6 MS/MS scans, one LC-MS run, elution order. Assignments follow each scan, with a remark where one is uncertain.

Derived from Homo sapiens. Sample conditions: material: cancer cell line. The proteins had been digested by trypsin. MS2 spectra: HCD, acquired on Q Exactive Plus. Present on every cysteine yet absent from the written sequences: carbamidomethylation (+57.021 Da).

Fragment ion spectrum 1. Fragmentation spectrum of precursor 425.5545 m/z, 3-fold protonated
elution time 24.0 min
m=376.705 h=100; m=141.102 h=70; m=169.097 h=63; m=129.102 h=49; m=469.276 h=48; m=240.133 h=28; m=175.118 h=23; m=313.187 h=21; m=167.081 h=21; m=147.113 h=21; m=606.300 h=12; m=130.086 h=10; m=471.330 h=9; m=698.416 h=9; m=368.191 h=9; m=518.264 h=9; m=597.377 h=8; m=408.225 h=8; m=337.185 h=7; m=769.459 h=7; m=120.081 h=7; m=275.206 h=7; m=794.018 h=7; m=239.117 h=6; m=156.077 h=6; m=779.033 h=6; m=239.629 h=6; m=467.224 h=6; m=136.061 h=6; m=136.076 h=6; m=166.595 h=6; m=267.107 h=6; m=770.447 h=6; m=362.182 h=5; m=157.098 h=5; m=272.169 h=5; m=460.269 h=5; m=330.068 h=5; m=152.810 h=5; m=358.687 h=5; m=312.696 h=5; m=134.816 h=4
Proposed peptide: APAPAATGS(ph)PVKK [0.85]; APAPAAT(ph)GSPVKK [0.15]
The fragments leave the site open.
Identified fragments, taking the likeliest candidate:
m=376.705 h=100 <n/a>; m=141.102 h=70 <a2>; m=169.097 h=63 <b2>; m=129.102 h=49 <y1-H2O>; m=469.276 h=48 <y10-H3PO4^2>; m=240.133 h=28 <b3>; m=175.118 h=23 <n/a>; m=313.187 h=21 <n/a>; m=167.081 h=21 <n/a>; m=147.113 h=21 <y1>; m=606.300 h=12 <n/a>; m=130.086 h=10 <y1-NH3>; m=471.330 h=9 <y4>; m=698.416 h=9 <y7-H3PO4>; m=368.191 h=9 <n/a>; m=518.264 h=9 <y10^2>; m=597.377 h=8 <y6-H3PO4>; m=408.225 h=8 <b5>; m=337.185 h=7 <b4>; m=769.459 h=7 <y8-H3PO4>; m=120.081 h=7 <n/a>; m=275.206 h=7 <y2>; m=794.018 h=7 <n/a>; m=239.117 h=6 <n/a>; m=156.077 h=6 <n/a>; m=779.033 h=6 <n/a>; m=239.629 h=6 <n/a>; m=467.224 h=6 <n/a>; m=136.061 h=6 <n/a>; m=136.076 h=6 <n/a>; m=166.595 h=6 <n/a>; m=267.107 h=6 <n/a>; m=770.447 h=6 <n/a>; m=362.182 h=5 <n/a>; m=157.098 h=5 <n/a>; m=272.169 h=5 <n/a>; m=460.269 h=5 <n/a>; m=330.068 h=5 <n/a>; m=152.810 h=5 <n/a>; m=358.687 h=5 <n/a>; m=312.696 h=5 <n/a>; m=134.816 h=4 <n/a>

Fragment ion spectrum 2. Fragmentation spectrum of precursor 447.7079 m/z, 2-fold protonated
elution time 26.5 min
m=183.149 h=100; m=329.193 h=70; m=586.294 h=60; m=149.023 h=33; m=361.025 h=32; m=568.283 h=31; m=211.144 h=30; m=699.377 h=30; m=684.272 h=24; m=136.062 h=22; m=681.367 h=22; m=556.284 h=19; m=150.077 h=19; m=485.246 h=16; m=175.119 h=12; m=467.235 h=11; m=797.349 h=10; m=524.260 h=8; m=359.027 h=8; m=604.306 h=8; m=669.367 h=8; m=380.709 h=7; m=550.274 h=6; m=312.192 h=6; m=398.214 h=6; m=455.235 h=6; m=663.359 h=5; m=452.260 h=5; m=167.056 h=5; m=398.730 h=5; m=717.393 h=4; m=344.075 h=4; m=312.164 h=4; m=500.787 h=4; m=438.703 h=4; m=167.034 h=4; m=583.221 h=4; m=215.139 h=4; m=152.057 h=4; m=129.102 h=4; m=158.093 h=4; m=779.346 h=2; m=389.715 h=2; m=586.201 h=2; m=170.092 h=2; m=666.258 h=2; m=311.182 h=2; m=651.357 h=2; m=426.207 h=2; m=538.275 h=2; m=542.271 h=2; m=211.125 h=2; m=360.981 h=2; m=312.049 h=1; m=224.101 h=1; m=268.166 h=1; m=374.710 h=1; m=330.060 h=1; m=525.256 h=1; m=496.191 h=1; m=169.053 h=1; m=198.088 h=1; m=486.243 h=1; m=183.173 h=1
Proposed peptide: PLTSS(ph)PGR [0.99]
Identified fragments:
m=183.149 h=100 <a2>; m=329.193 h=70 <y3>; m=586.294 h=60 <y6-H3PO4>; m=149.023 h=33 <n/a>; m=361.025 h=32 <n/a>; m=568.283 h=31 <n/a>; m=211.144 h=30 <b2>; m=699.377 h=30 <y7-H3PO4>; m=684.272 h=24 <y6>; m=136.062 h=22 <n/a>; m=681.367 h=22 <n/a>; m=556.284 h=19 <n/a>; m=150.077 h=19 <n/a>; m=485.246 h=16 <y5-H3PO4>; m=175.119 h=12 <y1>; m=467.235 h=11 <n/a>; m=797.349 h=10 <y7>; m=524.260 h=8 <n/a>; m=359.027 h=8 <n/a>; m=604.306 h=8 <n/a>; m=669.367 h=8 <n/a>; m=380.709 h=7 <n/a>; m=550.274 h=6 <n/a>; m=312.192 h=6 <b3>; m=398.214 h=6 <y4-H3PO4>; m=455.235 h=6 <n/a>; m=663.359 h=5 <n/a>; m=452.260 h=5 <n/a>; m=167.056 h=5 <n/a>; m=398.730 h=5 <n/a>; m=717.393 h=4 <n/a>; m=344.075 h=4 <n/a>; m=312.164 h=4 <y3-NH3>; m=500.787 h=4 <n/a>; m=438.703 h=4 <prec-H2O^2>; m=167.034 h=4 <n/a>; m=583.221 h=4 <y5>; m=215.139 h=4 <internal LT>; m=152.057 h=4 <n/a>; m=129.102 h=4 <n/a>; m=158.093 h=4 <y1-NH3>; m=779.346 h=2 <y7-H2O>; m=389.715 h=2 <n/a>; m=586.201 h=2 <n/a>; m=170.092 h=2 <n/a>; m=666.258 h=2 <y6-H2O>; m=311.182 h=2 <y3-H2O>; m=651.357 h=2 <n/a>; m=426.207 h=2 <n/a>; m=538.275 h=2 <n/a>; m=542.271 h=2 <n/a>; m=211.125 h=2 <n/a>; m=360.981 h=2 <n/a>; m=312.049 h=1 <n/a>; m=224.101 h=1 <n/a>; m=268.166 h=1 <n/a>; m=374.710 h=1 <n/a>; m=330.060 h=1 <n/a>; m=525.256 h=1 <n/a>; m=496.191 h=1 <y4>; m=169.053 h=1 <n/a>; m=198.088 h=1 <n/a>; m=486.243 h=1 <n/a>; m=183.173 h=1 <n/a>

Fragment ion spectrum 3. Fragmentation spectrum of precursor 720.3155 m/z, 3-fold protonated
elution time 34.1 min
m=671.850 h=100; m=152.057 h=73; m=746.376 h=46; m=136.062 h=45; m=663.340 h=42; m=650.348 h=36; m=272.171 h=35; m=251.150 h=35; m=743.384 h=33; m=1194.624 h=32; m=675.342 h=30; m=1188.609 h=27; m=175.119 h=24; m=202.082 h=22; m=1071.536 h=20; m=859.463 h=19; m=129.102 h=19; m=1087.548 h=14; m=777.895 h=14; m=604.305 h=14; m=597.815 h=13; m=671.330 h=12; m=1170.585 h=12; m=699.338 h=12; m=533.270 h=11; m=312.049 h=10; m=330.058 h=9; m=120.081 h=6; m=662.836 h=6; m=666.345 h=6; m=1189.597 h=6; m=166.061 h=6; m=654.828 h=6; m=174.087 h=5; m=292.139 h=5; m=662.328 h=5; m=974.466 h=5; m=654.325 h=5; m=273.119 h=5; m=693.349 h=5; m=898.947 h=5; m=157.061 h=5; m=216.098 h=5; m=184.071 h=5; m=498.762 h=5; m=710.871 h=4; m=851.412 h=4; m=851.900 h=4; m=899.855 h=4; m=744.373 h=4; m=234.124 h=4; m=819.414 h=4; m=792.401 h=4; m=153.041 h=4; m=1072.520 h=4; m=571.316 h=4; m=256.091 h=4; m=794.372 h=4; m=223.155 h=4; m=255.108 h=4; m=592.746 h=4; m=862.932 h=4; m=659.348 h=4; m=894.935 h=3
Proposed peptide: NSASM(ox)S(ph)PGHPTHLAAAASAER [0.99]
Identified fragments:
m=671.850 h=100 <n/a>; m=152.057 h=73 <n/a>; m=746.376 h=46 <y8>; m=136.062 h=45 <n/a>; m=663.340 h=42 <n/a>; m=650.348 h=36 <n/a>; m=272.171 h=35 <n/a>; m=251.150 h=35 <n/a>; m=743.384 h=33 <y15^2>; m=1194.624 h=32 <y12>; m=675.342 h=30 <y7>; m=1188.609 h=27 <n/a>; m=175.119 h=24 <y1>; m=202.082 h=22 <b2>; m=1071.536 h=20 <n/a>; m=859.463 h=19 <y9>; m=129.102 h=19 <n/a>; m=1087.548 h=14 <n/a>; m=777.895 h=14 <y16-H3PO4^2>; m=604.305 h=14 <y6>; m=597.815 h=13 <y12^2>; m=671.330 h=12 <n/a>; m=1170.585 h=12 <n/a>; m=699.338 h=12 <n/a>; m=533.270 h=11 <y5>; m=312.049 h=10 <n/a>; m=330.058 h=9 <n/a>; m=120.081 h=6 <n/a>; m=662.836 h=6 <n/a>; m=666.345 h=6 <y13^2>; m=1189.597 h=6 <n/a>; m=166.061 h=6 <n/a>; m=654.828 h=6 <n/a>; m=174.087 h=5 <a2>; m=292.139 h=5 <internal PGH>; m=662.328 h=5 <n/a>; m=974.466 h=5 <n/a>; m=654.325 h=5 <n/a>; m=273.119 h=5 <b3>; m=693.349 h=5 <n/a>; m=898.947 h=5 <n/a>; m=157.061 h=5 <n/a>; m=216.098 h=5 <n/a>; m=184.071 h=5 <b2-H2O>; m=498.762 h=5 <y10^2>; m=710.871 h=4 <n/a>; m=851.412 h=4 <y17-H3PO4^2>; m=851.900 h=4 <n/a>; m=899.855 h=4 <n/a>; m=744.373 h=4 <n/a>; m=234.124 h=4 <n/a>; m=819.414 h=4 <n/a>; m=792.401 h=4 <n/a>; m=153.041 h=4 <n/a>; m=1072.520 h=4 <n/a>; m=571.316 h=4 <n/a>; m=256.091 h=4 <b3-NH3>; m=794.372 h=4 <n/a>; m=223.155 h=4 <n/a>; m=255.108 h=4 <b3-H2O>; m=592.746 h=4 <n/a>; m=862.932 h=4 <n/a>; m=659.348 h=4 <n/a>; m=894.935 h=3 <y18-H3PO4^2>

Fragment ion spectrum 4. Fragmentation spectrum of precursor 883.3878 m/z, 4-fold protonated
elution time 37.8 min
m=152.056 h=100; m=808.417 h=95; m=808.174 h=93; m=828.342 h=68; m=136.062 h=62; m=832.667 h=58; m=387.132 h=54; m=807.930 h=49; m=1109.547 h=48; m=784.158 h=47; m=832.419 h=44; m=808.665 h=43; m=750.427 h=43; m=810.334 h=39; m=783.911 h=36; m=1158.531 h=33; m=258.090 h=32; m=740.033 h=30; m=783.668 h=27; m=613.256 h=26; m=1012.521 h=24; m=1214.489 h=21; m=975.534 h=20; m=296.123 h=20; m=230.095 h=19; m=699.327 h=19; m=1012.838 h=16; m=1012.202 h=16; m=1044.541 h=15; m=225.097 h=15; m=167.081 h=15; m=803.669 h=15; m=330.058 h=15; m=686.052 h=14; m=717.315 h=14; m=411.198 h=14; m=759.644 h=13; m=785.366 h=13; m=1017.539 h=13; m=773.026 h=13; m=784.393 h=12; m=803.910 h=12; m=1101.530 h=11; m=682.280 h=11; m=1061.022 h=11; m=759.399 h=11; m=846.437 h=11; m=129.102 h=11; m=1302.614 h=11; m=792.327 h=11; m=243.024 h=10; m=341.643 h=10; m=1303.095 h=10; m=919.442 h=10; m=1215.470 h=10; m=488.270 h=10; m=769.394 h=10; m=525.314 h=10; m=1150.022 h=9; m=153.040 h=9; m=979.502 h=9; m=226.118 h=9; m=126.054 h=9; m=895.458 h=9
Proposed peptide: HSSVSDSQPCEPPSVGTEYSQGAS(ph)PQPQHQLK at M+1 [0.65]; HSSVSDSQPCEPPSVGTEYS(ph)QGASPQPQHQLK at M+1 [0.10]; HSSVSDSQPCEPPSVGT(ph)EYSQGASPQPQHQLK at M+1 [0.05]
The fragments leave the site open.
Identified fragments, taking the likeliest candidate:
m=152.056 h=100 <n/a>; m=808.417 h=95 <n/a>; m=808.174 h=93 <n/a>; m=828.342 h=68 <b8>; m=136.062 h=62 <n/a>; m=832.667 h=58 <n/a>; m=387.132 h=54 <internal PCE>; m=807.930 h=49 <n/a>; m=1109.547 h=48 <y21-H3PO4^2>; m=784.158 h=47 <n/a>; m=832.419 h=44 <n/a>; m=808.665 h=43 <n/a>; m=750.427 h=43 <y6>; m=810.334 h=39 <b8-H2O>; m=783.911 h=36 <n/a>; m=1158.531 h=33 <y21^2>; m=258.090 h=32 <n/a>; m=740.033 h=30 <n/a>; m=783.668 h=27 <n/a>; m=613.256 h=26 <b6>; m=1012.521 h=24 <n/a>; m=1214.489 h=21 <n/a>; m=975.534 h=20 <y8>; m=296.123 h=20 <n/a>; m=230.095 h=19 <n/a>; m=699.327 h=19 <n/a>; m=1012.838 h=16 <n/a>; m=1012.202 h=16 <n/a>; m=1044.541 h=15 <y9-H3PO4>; m=225.097 h=15 <b2>; m=167.081 h=15 <n/a>; m=803.669 h=15 <n/a>; m=330.058 h=15 <n/a>; m=686.052 h=14 <n/a>; m=717.315 h=14 <n/a>; m=411.198 h=14 <b4>; m=759.644 h=13 <n/a>; m=785.366 h=13 <n/a>; m=1017.539 h=13 <n/a>; m=773.026 h=13 <n/a>; m=784.393 h=12 <n/a>; m=803.910 h=12 <n/a>; m=1101.530 h=11 <n/a>; m=682.280 h=11 <b7-H2O>; m=1061.022 h=11 <y20-H3PO4^2>; m=759.399 h=11 <n/a>; m=846.437 h=11 <n/a>; m=129.102 h=11 <y1-H2O>; m=1302.614 h=11 <y24-H3PO4^2>; m=792.327 h=11 <n/a>; m=243.024 h=10 <n/a>; m=341.643 h=10 <b7-H2O^2>; m=1303.095 h=10 <n/a>; m=919.442 h=10 <y17-H3PO4^2>; m=1215.470 h=10 <n/a>; m=488.270 h=10 <y8^2>; m=769.394 h=10 <n/a>; m=525.314 h=10 <y4>; m=1150.022 h=9 <y21-NH3^2>; m=153.040 h=9 <n/a>; m=979.502 h=9 <n/a>; m=226.118 h=9 <n/a>; m=126.054 h=9 <n/a>; m=895.458 h=9 <n/a>

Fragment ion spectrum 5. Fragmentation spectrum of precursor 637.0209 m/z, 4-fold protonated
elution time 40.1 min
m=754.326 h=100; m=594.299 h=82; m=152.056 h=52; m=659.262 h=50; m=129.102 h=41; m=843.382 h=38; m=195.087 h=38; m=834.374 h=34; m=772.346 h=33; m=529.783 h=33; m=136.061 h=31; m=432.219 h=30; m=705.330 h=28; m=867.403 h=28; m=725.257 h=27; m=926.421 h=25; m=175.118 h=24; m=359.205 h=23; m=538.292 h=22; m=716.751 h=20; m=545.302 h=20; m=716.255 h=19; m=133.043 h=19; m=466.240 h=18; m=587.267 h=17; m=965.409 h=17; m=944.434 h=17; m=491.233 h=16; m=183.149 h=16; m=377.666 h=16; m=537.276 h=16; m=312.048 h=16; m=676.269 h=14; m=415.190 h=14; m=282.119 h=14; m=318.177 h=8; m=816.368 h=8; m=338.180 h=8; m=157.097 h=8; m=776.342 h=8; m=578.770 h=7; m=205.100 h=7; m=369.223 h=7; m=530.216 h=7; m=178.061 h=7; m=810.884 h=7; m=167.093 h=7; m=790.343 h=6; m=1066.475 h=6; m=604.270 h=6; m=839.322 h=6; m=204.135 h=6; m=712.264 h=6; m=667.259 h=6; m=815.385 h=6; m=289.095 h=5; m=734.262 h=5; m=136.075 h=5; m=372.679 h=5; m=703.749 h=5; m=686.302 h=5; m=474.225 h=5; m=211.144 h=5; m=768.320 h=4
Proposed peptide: GHSTGYESDNHTT(ph)PILCGAQYR at M+1 [0.30]; GHSTGYES(ph)DNHTTPILCGAQYR at M+1 [0.25]; GHSTGY(ph)ESDNHTTPILCGAQYR at M+1 [0.15]; GHSTGYESDNHT(ph)TPILCGAQYR at M+1 [0.10]
The fragments leave the site open.
Identified fragments, taking the likeliest candidate:
m=754.326 h=100 <y6>; m=594.299 h=82 <y5>; m=152.056 h=52 <n/a>; m=659.262 h=50 <n/a>; m=129.102 h=41 <n/a>; m=843.382 h=38 <n/a>; m=195.087 h=38 <b2>; m=834.374 h=34 <n/a>; m=772.346 h=33 <n/a>; m=529.783 h=33 <n/a>; m=136.061 h=31 <n/a>; m=432.219 h=30 <n/a>; m=705.330 h=28 <n/a>; m=867.403 h=28 <y7>; m=725.257 h=27 <b13-H2O^2>; m=926.421 h=25 <n/a>; m=175.118 h=24 <y1>; m=359.205 h=23 <n/a>; m=538.292 h=22 <n/a>; m=716.751 h=20 <n/a>; m=545.302 h=20 <n/a>; m=716.255 h=19 <n/a>; m=133.043 h=19 <imm C(cam)>; m=466.240 h=18 <y3>; m=587.267 h=17 <n/a>; m=965.409 h=17 <n/a>; m=944.434 h=17 <n/a>; m=491.233 h=16 <n/a>; m=183.149 h=16 <n/a>; m=377.666 h=16 <y6^2>; m=537.276 h=16 <y4>; m=312.048 h=16 <n/a>; m=676.269 h=14 <n/a>; m=415.190 h=14 <n/a>; m=282.119 h=14 <b3>; m=318.177 h=8 <n/a>; m=816.368 h=8 <n/a>; m=338.180 h=8 <y2>; m=157.097 h=8 <n/a>; m=776.342 h=8 <n/a>; m=578.770 h=7 <n/a>; m=205.100 h=7 <n/a>; m=369.223 h=7 <n/a>; m=530.216 h=7 <n/a>; m=178.061 h=7 <n/a>; m=810.884 h=7 <n/a>; m=167.093 h=7 <a2>; m=790.343 h=6 <b15-H3PO4^2>; m=1066.475 h=6 <n/a>; m=604.270 h=6 <n/a>; m=839.322 h=6 <b15^2>; m=204.135 h=6 <n/a>; m=712.264 h=6 <n/a>; m=667.259 h=6 <n/a>; m=815.385 h=6 <n/a>; m=289.095 h=5 <internal CGA>; m=734.262 h=5 <b13^2>; m=136.075 h=5 <imm Y>; m=372.679 h=5 <n/a>; m=703.749 h=5 <n/a>; m=686.302 h=5 <n/a>; m=474.225 h=5 <n/a>; m=211.144 h=5 <n/a>; m=768.320 h=4 <n/a>

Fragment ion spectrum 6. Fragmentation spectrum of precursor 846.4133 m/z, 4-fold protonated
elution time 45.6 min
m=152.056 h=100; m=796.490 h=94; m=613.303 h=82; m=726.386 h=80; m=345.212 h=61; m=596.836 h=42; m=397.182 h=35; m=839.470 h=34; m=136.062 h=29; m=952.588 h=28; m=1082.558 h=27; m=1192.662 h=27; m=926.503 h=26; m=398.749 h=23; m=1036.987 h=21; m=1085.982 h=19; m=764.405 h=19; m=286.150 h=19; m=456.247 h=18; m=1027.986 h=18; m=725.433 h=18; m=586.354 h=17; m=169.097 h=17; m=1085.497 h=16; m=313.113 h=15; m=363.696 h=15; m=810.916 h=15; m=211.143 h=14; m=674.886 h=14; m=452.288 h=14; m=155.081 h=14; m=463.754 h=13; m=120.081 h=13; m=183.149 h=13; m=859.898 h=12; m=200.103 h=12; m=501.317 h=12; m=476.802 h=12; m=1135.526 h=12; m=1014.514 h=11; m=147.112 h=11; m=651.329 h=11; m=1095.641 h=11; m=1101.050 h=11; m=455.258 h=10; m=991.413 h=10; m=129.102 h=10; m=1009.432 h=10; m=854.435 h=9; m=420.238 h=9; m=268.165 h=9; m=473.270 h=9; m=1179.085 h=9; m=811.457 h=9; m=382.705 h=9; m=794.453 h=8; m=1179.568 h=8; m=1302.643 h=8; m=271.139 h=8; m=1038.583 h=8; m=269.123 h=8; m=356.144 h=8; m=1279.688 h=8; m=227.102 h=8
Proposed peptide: RGAAAADLLSSS(ph)PESQHGGTQSPGGGQPLLQPTK at M+2 [0.60]; RGAAAADLLSS(ph)SPESQHGGTQSPGGGQPLLQPTK at M+2 [0.15]
The fragments leave the site open.
Identified fragments, taking the likeliest candidate:
m=152.056 h=100 <n/a>; m=796.490 h=94 <y7>; m=613.303 h=82 <b7>; m=726.386 h=80 <b8>; m=345.212 h=61 <y3>; m=596.836 h=42 <y12^2>; m=397.182 h=35 <internal PGGGQ>; m=839.470 h=34 <b9>; m=136.062 h=29 <n/a>; m=952.588 h=28 <n/a>; m=1082.558 h=27 <b12-H3PO4>; m=1192.662 h=27 <y12>; m=926.503 h=26 <b10>; m=398.749 h=23 <y7^2>; m=1036.987 h=21 <n/a>; m=1085.982 h=19 <b22-H2O^2>; m=764.405 h=19 <n/a>; m=286.150 h=19 <n/a>; m=456.247 h=18 <y4-NH3>; m=1027.986 h=18 <n/a>; m=725.433 h=18 <n/a>; m=586.354 h=17 <y5>; m=169.097 h=17 <n/a>; m=1085.497 h=16 <n/a>; m=313.113 h=15 <n/a>; m=363.696 h=15 <b8^2>; m=810.916 h=15 <n/a>; m=211.143 h=14 <internal PL>; m=674.886 h=14 <n/a>; m=452.288 h=14 <internal QPLL>; m=155.081 h=14 <internal PG>; m=463.754 h=13 <b10^2>; m=120.081 h=13 <n/a>; m=183.149 h=13 <internal PL-CO>; m=859.898 h=12 <n/a>; m=200.103 h=12 <internal GAA>; m=501.317 h=12 <n/a>; m=476.802 h=12 <n/a>; m=1135.526 h=12 <n/a>; m=1014.514 h=11 <n/a>; m=147.112 h=11 <y1>; m=651.329 h=11 <n/a>; m=1095.641 h=11 <n/a>; m=1101.050 h=11 <y22^2>; m=455.258 h=10 <y4-H2O>; m=991.413 h=10 <n/a>; m=129.102 h=10 <y1-H2O>; m=1009.432 h=10 <n/a>; m=854.435 h=9 <n/a>; m=420.238 h=9 <b9^2>; m=268.165 h=9 <n/a>; m=473.270 h=9 <y4>; m=1179.085 h=9 <n/a>; m=811.457 h=9 <n/a>; m=382.705 h=9 <n/a>; m=794.453 h=8 <n/a>; m=1179.568 h=8 <n/a>; m=1302.643 h=8 <n/a>; m=271.139 h=8 <internal GAAA>; m=1038.583 h=8 <y10>; m=269.123 h=8 <internal PGGG>; m=356.144 h=8 <n/a>; m=1279.688 h=8 <y13>; m=227.102 h=8 <internal PE>